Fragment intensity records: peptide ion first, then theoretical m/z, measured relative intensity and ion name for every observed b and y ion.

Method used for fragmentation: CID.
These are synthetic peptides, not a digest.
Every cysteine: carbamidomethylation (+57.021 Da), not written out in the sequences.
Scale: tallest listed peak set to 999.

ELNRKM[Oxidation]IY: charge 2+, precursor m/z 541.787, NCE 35
add_peak(182.0812, 61) "y1" | add_peak(243.1339, 41) "b2" | add_peak(257.1426, 2) "b4++" |
add_peak(285.6514, 5) "y4++" | add_peak(295.1652, 208) "y2" | add_peak(321.1901, 4) "b5++" |
add_peak(357.1768, 9) "b3" | add_peak(363.7020, 18) "y5++" | add_peak(394.7078, 193) "b6++" |
add_peak(420.7234, 182) "y6++" | add_peak(442.2006, 999) "y3" | add_peak(451.2498, 952) "b7++" |
add_peak(477.2655, 371) "y7++" | add_peak(513.2780, 115) "b4" | add_peak(570.2956, 83) "y4" |
add_peak(641.3729, 486) "b5" | add_peak(726.3967, 40) "y5" | add_peak(788.4083, 262) "b6" |
add_peak(840.4396, 106) "y6" | add_peak(901.4924, 47) "b7"

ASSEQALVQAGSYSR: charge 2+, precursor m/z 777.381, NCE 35
add_peak(246.1084, 4) "b3" | add_peak(262.1510, 44) "y2" | add_peak(375.1510, 18) "b4" |
add_peak(425.2143, 93) "y3" | add_peak(434.2196, 2) "y8++" | add_peak(503.2096, 42) "b5" |
add_peak(512.2463, 203) "y4" | add_peak(526.2802, 7) "y10++" | add_peak(569.2678, 454) "y5" |
add_peak(574.2467, 79) "b6" | add_peak(590.3094, 20) "y11++" | add_peak(640.3049, 402) "y6" |
add_peak(654.8307, 19) "y12++" | add_peak(687.3308, 224) "b7" | add_peak(698.3468, 67) "y13++" |
add_peak(768.3635, 999) "y7" | add_peak(786.3992, 145) "b8" | add_peak(867.4319, 538) "y8" |
add_peak(914.4578, 182) "b9" | add_peak(980.5160, 277) "y9" | add_peak(985.4949, 242) "b10" |
add_peak(1042.5164, 114) "b11" | add_peak(1051.5531, 182) "y10" | add_peak(1129.5483, 55) "b12" |
add_peak(1179.6117, 64) "y11" | add_peak(1292.6117, 34) "b13" | add_peak(1308.6543, 7) "y12" |
add_peak(1379.6438, 42) "b14" | add_peak(1395.6863, 2) "y13" | add_peak(1482.7183, 1) "y14"

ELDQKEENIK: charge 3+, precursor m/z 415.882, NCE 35
add_peak(147.1128, 39) "y1" | add_peak(187.6235, 4) "y3++" | add_peak(243.1339, 19) "b2" |
add_peak(252.1448, 16) "y4++" | add_peak(260.1969, 19) "y2" | add_peak(307.6609, 187) "b5++" |
add_peak(316.6661, 51) "y5++" | add_peak(358.1609, 39) "b3" | add_peak(372.1821, 33) "b6++" |
add_peak(374.2398, 122) "y3" | add_peak(380.7136, 841) "y6++" | add_peak(444.7429, 410) "y7++" |
add_peak(486.2195, 81) "b4" | add_peak(493.7249, 127) "b8++" | add_peak(502.2564, 999) "y8++" |
add_peak(503.2824, 345) "y4" | add_peak(550.2669, 57) "b9++" | add_peak(558.7984, 33) "y9++" |
add_peak(614.3144, 196) "b5" | add_peak(632.3250, 75) "y5" | add_peak(743.3570, 3) "b6" |
add_peak(760.4199, 16) "y6" | add_peak(986.4425, 1) "b8"

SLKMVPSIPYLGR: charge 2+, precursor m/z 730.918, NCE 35
add_peak(232.1404, 2) "y2" | add_peak(329.2183, 24) "b3" | add_peak(345.2245, 2) "y3" |
add_peak(372.2097, 5) "b7++" | add_peak(403.2320, 2) "y7++" | add_peak(451.7584, 3) "y8++" |
add_peak(460.2588, 111) "b4" | add_peak(477.2781, 1) "b9++" | add_peak(501.2926, 9) "y9++" |
add_peak(508.2878, 3) "y4" | add_peak(558.8098, 6) "b10++" | add_peak(559.3272, 444) "b5" |
add_peak(605.3406, 89) "y5" | add_peak(615.3517, 2) "b11++" | add_peak(630.8603, 188) "y11++" |
add_peak(656.3800, 18) "b6" | add_peak(687.4023, 6) "y12++" | add_peak(718.4246, 10) "y6" |
add_peak(743.4120, 5) "b7" | add_peak(805.4567, 17) "y7" | add_peak(856.4961, 56) "b8" |
add_peak(902.5094, 999) "y8" | add_peak(953.5488, 2) "b9" | add_peak(1001.5778, 198) "y9" |
add_peak(1116.6122, 3) "b10" | add_peak(1132.6183, 148) "y10" | add_peak(1229.6963, 6) "b11" |
add_peak(1260.7133, 5) "y11" | add_peak(1286.7177, 2) "b12"

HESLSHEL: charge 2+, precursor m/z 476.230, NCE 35
add_peak(234.1161, 1) "b4++" | add_peak(243.1214, 117) "y4++" | add_peak(261.1445, 17) "y2" |
add_peak(267.1088, 143) "b2" | add_peak(299.6634, 2) "y5++" | add_peak(343.1794, 1) "y6++" |
add_peak(346.1616, 269) "b6++" | add_peak(354.1408, 22) "b3" | add_peak(398.2034, 41) "y3" |
add_peak(410.6828, 999) "b7++" | add_peak(467.2249, 251) "b4" | add_peak(485.2354, 17) "y4" |
add_peak(554.2569, 93) "b5" | add_peak(598.3195, 14) "y5" | add_peak(685.3515, 181) "y6" |
add_peak(691.3158, 108) "b6" | add_peak(814.3941, 83) "y7" | add_peak(820.3584, 6) "b7"